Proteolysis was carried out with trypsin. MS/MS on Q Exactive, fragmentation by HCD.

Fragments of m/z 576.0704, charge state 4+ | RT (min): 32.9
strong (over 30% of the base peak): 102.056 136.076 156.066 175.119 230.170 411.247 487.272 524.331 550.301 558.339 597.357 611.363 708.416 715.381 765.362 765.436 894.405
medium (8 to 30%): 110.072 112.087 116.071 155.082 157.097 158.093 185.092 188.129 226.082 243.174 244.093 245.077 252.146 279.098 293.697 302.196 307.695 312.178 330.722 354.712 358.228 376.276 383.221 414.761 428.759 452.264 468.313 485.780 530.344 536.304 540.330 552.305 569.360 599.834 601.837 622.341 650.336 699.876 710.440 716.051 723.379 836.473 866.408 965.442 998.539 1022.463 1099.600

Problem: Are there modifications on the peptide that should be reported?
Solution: Yes. To be listed: a TMT 6/10/11-plex tag on the N-terminus and a TMT 6/10/11-plex tag on K3.

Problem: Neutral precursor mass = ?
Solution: First m/z − 1.00728, then × 4: 2300.252 Da.

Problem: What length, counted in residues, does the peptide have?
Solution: The peptide has 16 residues.

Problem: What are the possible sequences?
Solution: {"[TMT6plex]-ITK[TMT6plex]QEYDEAGPSIVHR": "99%"}

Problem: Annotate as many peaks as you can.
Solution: 102.056 [immonium E]; 110.072 [immonium H]; 112.087 [immonium R-NH3]; 136.076 [immonium Y]; 158.093 [y1-NH3]; 175.119 [y1]; 230.170 [whole tag]; 312.178 [y2]; 354.712 [y6^2]; 383.221 [y7^2]; 411.247 [y3]; 524.331 [y4]; 611.363 [y5]; 708.416 [y6]; 765.436 [y7]; 836.473 [y8]

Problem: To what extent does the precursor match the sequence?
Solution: Taking 576.0705 as the calculated m/z, the error equals -0.2 ppm.

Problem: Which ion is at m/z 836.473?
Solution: The ion y8 gives the peak at m/z 836.473; it corresponds to the last 8 residues (AGPSIVHR), charge 1+.